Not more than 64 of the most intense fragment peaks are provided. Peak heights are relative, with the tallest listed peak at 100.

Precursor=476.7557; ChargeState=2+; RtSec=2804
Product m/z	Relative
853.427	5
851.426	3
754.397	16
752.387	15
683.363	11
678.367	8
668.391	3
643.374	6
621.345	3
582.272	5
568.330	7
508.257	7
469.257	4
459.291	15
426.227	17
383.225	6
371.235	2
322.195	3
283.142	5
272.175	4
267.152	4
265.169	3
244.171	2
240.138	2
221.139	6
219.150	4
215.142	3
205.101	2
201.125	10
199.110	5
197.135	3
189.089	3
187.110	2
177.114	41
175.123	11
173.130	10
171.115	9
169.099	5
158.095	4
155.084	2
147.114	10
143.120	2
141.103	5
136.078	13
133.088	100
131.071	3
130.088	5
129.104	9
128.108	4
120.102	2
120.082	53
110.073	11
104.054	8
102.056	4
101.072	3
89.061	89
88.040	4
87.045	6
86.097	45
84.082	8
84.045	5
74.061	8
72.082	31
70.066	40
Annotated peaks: {"70.07": "Imm-P", "72.08": "Imm-V", "74.06": "a1", "88.04": "Imm-D", "120.08": "Imm-F", "158.10": "y1-NH3", "171.12": "a2", "175.12": "y1", "199.11": "b2", "322.20": "y2", "426.23": "y7++", "469.26": "y3", "568.33": "y4", "683.36": "y5", "754.40": "y6"}
Proposed peptide: TPADVFFR
Confidence: fairly high, 85%
Competing matches: n/a
Formula: C45H65N11O12
Calculated mass: 951.4814 Da
Precursor mass error: +16.2 ppm
Matched intensity: 30%
Backbone bonds with an ion: 7 of 7
Protein match: Nuclear pore complex protein Nup133 (NUP133, Q8WUM0)
Species: Homo sapiens
Neutral mass: 951.497 Da
Specificity: one end was not made by the enzyme

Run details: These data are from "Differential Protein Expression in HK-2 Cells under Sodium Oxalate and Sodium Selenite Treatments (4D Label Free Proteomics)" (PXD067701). Species sampled: Homo sapiens. Conditions of this sample: strain: HK-2; material: cells. enzyme=trypsin. The mass spectrometer used was Q Exactive, with HCD as the fragmentation method.